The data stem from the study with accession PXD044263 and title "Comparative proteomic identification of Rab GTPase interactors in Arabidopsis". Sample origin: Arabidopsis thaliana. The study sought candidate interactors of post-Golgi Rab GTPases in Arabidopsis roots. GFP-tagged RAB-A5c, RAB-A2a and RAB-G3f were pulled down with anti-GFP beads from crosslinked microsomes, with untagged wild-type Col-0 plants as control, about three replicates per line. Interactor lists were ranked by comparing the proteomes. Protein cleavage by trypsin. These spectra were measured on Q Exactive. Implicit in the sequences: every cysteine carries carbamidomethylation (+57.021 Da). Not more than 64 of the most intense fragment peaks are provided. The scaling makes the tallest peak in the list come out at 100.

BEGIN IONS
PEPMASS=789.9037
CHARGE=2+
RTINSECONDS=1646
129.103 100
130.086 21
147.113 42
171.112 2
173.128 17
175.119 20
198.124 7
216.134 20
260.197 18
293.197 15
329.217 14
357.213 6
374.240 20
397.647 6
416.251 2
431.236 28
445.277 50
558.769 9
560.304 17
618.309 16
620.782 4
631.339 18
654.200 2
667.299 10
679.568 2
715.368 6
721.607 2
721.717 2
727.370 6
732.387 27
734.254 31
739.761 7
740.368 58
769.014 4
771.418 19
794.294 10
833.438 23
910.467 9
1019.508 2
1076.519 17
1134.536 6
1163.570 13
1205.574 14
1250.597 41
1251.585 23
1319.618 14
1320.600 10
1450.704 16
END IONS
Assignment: KSISSDQTTAN(deam)ANIK
Estimated confidence: 99%
PTMs: deamidation on N11; Calculated monoisotopic mass: 1577.7897 Da; Mass error: +2.0 ppm; Backbone bonds with an ion: 14 of 14; Measured neutral mass: 1577.793 Da
Peak labels:
147.11  y1
260.20  y2
374.24  y3
445.28  y4
560.30  y5
631.34  y6
732.39  y7
833.44  y8
1076.52  y10
1163.57  y11
1250.60  y12
1450.70  y14
216.13  b2
329.22  b3
416.25  b4
618.31  b6
1019.51  b10
1134.54  b11
1205.57  b12
1319.62  b13
129.10  y1-H2O
130.09  y1-NH3
357.21  y3-NH3
715.37  y7-NH3
198.12  b2-H2O
558.77  b11-H2O++